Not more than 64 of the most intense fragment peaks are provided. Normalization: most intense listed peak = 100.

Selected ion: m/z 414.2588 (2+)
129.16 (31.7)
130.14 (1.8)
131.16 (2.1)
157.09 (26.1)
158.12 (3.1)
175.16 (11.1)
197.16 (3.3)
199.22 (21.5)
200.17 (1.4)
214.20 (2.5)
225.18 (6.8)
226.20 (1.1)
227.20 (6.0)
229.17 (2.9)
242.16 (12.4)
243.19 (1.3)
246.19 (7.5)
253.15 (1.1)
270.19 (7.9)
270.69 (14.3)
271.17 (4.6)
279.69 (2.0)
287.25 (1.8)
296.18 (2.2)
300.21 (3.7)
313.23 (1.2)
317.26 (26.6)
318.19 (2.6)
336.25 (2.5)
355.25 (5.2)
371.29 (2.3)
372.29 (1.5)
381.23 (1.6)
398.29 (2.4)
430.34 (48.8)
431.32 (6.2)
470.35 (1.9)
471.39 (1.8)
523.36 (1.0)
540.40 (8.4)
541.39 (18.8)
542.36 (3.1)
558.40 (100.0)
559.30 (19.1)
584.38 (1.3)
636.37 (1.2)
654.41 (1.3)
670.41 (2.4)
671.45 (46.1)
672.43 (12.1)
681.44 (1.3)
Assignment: [+43.0058]-LIQIAAR
Confidence: 0.75
Alternatives: n/a
Measured neutral mass: 826.503 Da
Interpreted peaks:
175.16	y1
246.19	y2
317.26	y3
430.34	y4
558.40	y5
671.45	y6
336.25	y6 2+
157.09	b1
270.19	b2
398.29	b3
229.17	y2-NH3
300.21	y3-NH3
540.40	y5-H2O
541.39	y5-NH3
129.16	a1
242.16	a2
431.32	y4 isotope
542.36	y5-NH3 isotope
559.30	y5 isotope
672.43	y6 isotope

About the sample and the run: Sampled organism(s): Homo sapiens. Peptides were generated by digestion with trypsin. Instrument: Orbitrap Fusion Lumos; fragmentation: HCD. Low-resolution MS/MS; allow 0.5 m/z on fragment masses.